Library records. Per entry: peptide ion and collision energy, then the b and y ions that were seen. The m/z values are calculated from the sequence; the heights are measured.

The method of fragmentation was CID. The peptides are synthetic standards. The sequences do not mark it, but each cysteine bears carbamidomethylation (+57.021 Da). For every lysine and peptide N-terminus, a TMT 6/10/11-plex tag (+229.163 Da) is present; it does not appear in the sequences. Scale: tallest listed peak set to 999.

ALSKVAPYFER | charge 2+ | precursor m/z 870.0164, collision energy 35
301.2073 149 <b1> / 304.1616 15 <y2>
391.6952 30 <y6++> / 414.2914 134 <b2>
451.2299 60 <y3> / 479.3285 119 <b5++>
501.3234 134 <b3> / 514.8470 268 <b6++>
563.3734 45 <b7++> / 614.2933 45 <y4>
619.8584 30 <y8++> / 644.9051 283 <b8++>
663.3744 134 <y9++> / 711.3461 760 <y5>
718.4393 239 <b9++> / 719.9164 447 <y10++>
782.3832 999 <y6> / 858.5813 283 <b4>
881.4516 283 <y7> / 957.6497 641 <b5>
1028.6869 820 <b6> / 1125.7396 75 <b7>
1238.7095 89 <y8> / 1288.8030 60 <b8>
1325.7415 298 <y9> / 1435.8713 60 <b9>
1438.8256 239 <y10> / 1564.9139 418 <b10>

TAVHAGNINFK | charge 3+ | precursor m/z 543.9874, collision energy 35
319.6948 330 <b4++> / 331.2179 10 <b1>
355.2133 190 <b5++> / 375.7392 10 <y4++>
376.2757 390 <y1> / 383.7241 190 <b6++>
402.2550 50 <b2> / 432.7607 40 <y5++>
440.7455 789 <b7++> / 497.2876 939 <b8++>
501.3234 330 <b3> / 523.3442 500 <y2>
554.3090 370 <b9++> / 614.8536 70 <y9++>
637.3871 999 <y3> / 638.3823 829 <b4>
650.3722 10 <y10++> / 709.4194 40 <b5>
750.4711 170 <y4> / 766.4409 20 <b6>
864.5141 70 <y5> / 880.4838 10 <b7>
921.5355 110 <y6> / 992.5726 40 <y7>
993.5679 40 <b8>

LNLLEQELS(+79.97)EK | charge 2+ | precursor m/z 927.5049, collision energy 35
343.2543 150 <b1> / 376.2757 609 <y1>
457.2972 180 <b2> / 505.3183 719 <y2>
521.7546 40 <y6++> / 570.3813 430 <b3>
586.2759 250 <y7++> / 642.8179 90 <y8++>
672.3167 170 <y3> / 683.4653 679 <b4>
699.3600 230 <y9++> / 756.3814 90 <y10++>
785.4008 190 <y4> / 812.5079 999 <b5>
914.4434 30 <y5> / 940.5665 290 <b6>
1042.5020 20 <y6> / 1069.6091 579 <b7>
1171.5446 50 <y7> / 1182.6931 410 <b8>
1284.6285 120 <y8> / 1349.6915 30 <b9>
1397.7126 80 <y9> / 1478.7341 80 <b10>
1511.7556 160 <y10>

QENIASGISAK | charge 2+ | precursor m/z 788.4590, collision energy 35
358.2288 234 <b1> / 376.2757 999 <y1>
447.3128 181 <y2> / 487.2714 468 <b2>
488.3055 53 <y8++> / 534.3448 680 <y3>
601.3143 414 <b3> / 609.8482 21 <y10++>
647.4290 74 <y4> / 704.4504 361 <y5>
714.3984 786 <b4> / 791.4824 21 <y6>
862.5195 829 <y7> / 872.4675 223 <b6>
929.4890 244 <b7> / 975.6036 159 <y8>
1042.5730 404 <b8> / 1089.6465 372 <y9>
1129.6051 191 <b9> / 1200.6422 786 <b10>
1218.6891 999 <y10>

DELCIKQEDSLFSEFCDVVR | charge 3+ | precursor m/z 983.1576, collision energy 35
345.1971 90 <b1> / 373.2558 100 <y3>
474.2397 80 <b2> / 488.2827 20 <y4>
506.2318 10 <y8++> / 587.3238 70 <b3>
609.3519 130 <b6++> / 648.3134 40 <y5>
673.3812 130 <b7++> / 737.3376 60 <y12++>
737.9024 310 <b8++> / 747.3544 80 <b4>
795.3818 999 <y6> / 801.8589 20 <y13++>
838.9319 200 <b10++> / 860.4385 60 <b5>
895.4739 180 <b11++> / 924.4244 120 <y7>
969.0082 120 <b12++> / 1011.4564 180 <y8>
1012.5242 80 <b13++> / 1044.5171 120 <y15++>
1077.0454 130 <b14++> / 1101.0591 30 <y16++>
1150.5797 130 <b15++> / 1158.5248 160 <y9>
1181.0745 110 <y17++> / 1217.6964 40 <b6>
1230.5950 50 <b16++> / 1237.6165 180 <y18++>
1271.6089 80 <y10> / 1288.1085 290 <b17++>
1302.1378 180 <y19++> / 1337.6427 100 <b18++>
1345.7550 10 <b7> / 1358.6409 639 <y11>
1387.1769 200 <b19++> / 1473.6678 120 <y12>
1474.7976 60 <b8> / 1589.8246 40 <b9>
1602.7104 60 <y13> / 1730.7690 40 <y14>
1789.9407 10 <b11>

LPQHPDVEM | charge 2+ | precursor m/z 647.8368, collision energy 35
343.2543 80 <b1> / 353.2159 50 <b4++>
378.1693 30 <y3> / 401.7423 20 <b5++>
440.3070 20 <b2> / 459.2558 390 <b6++>
493.1963 380 <y4> / 508.7899 430 <b7++>
568.3656 130 <b3> / 573.3113 999 <b8++>
590.2490 380 <y5> / 705.4245 609 <b4>
727.3079 30 <y6> / 917.5042 40 <b6>
952.4193 60 <y8> / 1016.5726 10 <b7>